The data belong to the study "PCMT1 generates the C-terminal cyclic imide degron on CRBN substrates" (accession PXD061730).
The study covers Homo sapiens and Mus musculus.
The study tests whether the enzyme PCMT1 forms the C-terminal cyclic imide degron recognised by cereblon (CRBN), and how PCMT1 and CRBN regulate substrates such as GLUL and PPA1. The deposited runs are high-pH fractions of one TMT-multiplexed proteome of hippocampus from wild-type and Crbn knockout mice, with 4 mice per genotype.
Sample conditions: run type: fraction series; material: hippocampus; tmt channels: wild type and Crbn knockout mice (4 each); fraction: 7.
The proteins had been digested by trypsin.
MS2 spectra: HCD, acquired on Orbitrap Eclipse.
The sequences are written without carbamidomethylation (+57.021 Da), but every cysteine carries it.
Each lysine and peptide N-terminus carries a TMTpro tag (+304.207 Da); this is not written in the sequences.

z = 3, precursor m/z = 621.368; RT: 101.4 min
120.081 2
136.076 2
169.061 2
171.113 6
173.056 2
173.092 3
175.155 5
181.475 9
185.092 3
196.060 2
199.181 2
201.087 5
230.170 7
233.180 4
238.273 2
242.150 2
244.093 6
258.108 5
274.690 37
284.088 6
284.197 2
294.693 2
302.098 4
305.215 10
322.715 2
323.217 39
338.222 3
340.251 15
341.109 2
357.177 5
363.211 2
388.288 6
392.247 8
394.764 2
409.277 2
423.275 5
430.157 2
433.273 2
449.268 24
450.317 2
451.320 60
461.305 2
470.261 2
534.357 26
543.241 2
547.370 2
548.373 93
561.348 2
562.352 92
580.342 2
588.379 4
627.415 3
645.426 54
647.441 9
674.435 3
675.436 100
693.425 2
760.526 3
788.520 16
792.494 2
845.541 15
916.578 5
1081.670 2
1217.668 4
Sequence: SGIIIGAEGDPPK
Confidence in the match: firm
Monoisotopic mass: 1861.0806 Da
Intensity explained: 84%
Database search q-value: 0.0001
Precursor neutral mass: 1861.082 Da
Residues whose order the peaks leave open: E8-D10
Explained peaks:
171.113	internal GI
173.056	internal GD
173.092	internal AE-CO
201.087	internal AE
242.150	internal IGA
258.108	internal GAE
274.690	y2(2+)
284.088	internal EGD-H2O
284.197	internal GII
302.098	internal EGD
305.215	cleaved tag
323.217	y3(2+)
392.247	b1
449.268	b2
451.320	y1
534.357	a3
548.373	y2
562.352	b3
627.415	y3-H2O
645.426	y3
647.441	a4
675.436	b4
760.526	a5
788.520	b5
845.541	b6
916.578	b7
1217.668	b10